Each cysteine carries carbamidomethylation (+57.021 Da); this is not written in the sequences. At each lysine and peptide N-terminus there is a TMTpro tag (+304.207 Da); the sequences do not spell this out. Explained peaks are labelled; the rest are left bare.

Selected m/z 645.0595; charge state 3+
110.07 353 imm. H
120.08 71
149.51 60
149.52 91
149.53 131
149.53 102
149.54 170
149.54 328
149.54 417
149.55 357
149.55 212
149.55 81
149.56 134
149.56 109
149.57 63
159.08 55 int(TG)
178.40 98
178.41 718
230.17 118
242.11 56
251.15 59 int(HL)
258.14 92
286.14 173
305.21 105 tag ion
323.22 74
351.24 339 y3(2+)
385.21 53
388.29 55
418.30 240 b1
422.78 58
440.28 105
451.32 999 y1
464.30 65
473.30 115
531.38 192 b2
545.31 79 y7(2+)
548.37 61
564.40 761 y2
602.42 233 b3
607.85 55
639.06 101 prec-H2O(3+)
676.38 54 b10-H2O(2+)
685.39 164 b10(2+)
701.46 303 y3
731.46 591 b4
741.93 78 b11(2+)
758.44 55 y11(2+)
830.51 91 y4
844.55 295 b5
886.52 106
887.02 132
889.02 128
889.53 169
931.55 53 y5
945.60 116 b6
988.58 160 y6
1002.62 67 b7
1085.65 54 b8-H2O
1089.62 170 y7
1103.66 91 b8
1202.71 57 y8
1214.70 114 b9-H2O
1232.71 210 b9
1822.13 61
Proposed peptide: ILAQ(+0.98)ITGTEHLK (0.99)
Elemental formula: C75[13C]14H151N17[15N]4O25
Precursor mass error: +1.3 ppm
Explained intensity: 56%
From protein: PDZ and LIM domain protein 5 (PDLIM5, Q96HC4)
Species: Homo sapiens
Precursor neutral mass: 1932.157 Da

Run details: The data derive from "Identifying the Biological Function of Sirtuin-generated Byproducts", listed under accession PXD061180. The biological material was derived from Homo sapiens. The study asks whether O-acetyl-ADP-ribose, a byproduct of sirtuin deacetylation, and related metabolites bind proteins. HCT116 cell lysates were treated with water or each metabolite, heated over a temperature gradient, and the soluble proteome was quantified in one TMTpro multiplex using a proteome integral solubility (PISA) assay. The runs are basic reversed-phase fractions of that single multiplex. Sample conditions: strain: HCT116; material: cell lysate; extract: soluble fraction after 48-58 °C heat gradient; multiplexed treatments: water control, O-acetyl-ADP-ribose, ADP-ribose, nicotinamide, NAD, AMP (1 mM each). Proteolytic enzyme: trypsin. How were the spectra acquired? On Orbitrap Fusion Lumos, using HCD.